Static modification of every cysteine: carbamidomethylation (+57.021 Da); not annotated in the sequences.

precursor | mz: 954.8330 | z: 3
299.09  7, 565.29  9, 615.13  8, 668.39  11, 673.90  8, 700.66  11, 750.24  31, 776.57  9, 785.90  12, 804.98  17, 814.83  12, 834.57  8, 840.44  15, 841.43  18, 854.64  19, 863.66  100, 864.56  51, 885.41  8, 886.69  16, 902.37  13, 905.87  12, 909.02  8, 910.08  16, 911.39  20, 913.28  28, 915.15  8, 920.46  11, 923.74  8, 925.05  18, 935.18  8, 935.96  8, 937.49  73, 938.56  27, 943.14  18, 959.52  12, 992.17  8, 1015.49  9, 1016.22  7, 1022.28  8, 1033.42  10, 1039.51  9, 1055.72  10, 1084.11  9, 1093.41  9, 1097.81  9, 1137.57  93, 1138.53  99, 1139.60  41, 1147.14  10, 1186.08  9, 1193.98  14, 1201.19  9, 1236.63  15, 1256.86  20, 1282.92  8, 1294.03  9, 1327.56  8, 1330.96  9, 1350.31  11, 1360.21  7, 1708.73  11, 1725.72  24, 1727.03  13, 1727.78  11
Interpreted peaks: y6+ (668.39); y9+ +SGV (911.39); y11+ +PE (1137.57); y12+ +V (1236.63); b13++ (700.66); b14++ +V (750.24); b16+ +QV (1725.72); b16++ (863.66); b21++ (1097.81); b24++ +FGI (1256.86); y10-H2O+ (1022.28); y13-H2O++ (673.90); b15-H2O++ (804.98); b16-H2O++ (854.64); b20-H2O++ (1039.51)
Interpretation: ELGVTLDEVETNVVQVPESGVFGIFGK (weak)
Neutral mass: 2861.477 Da

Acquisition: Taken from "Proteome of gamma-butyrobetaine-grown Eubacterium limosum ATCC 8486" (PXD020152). Sample from Eubacterium limosum. Cells lysed (RIPA, urea/thiourea), TCA precipitated, reduced, alkylated, trypsin digested; online 2D LC (high-pH C18 in 8 fractions, then low-pH C18) on Orbitrap Fusion, data-dependent MS/MS. Sample conditions: strain: ATCC 8486; genome: CP019962.1; material: cells; treatment: gamma-butyrobetaine as growth substrate; dose: 50 mM; medium: defined anaerobic low salt medium. Protease: trypsin. What were the spectra measured on? Orbitrap Fusion. MS2 resolution: low (0.5 m/z tolerance).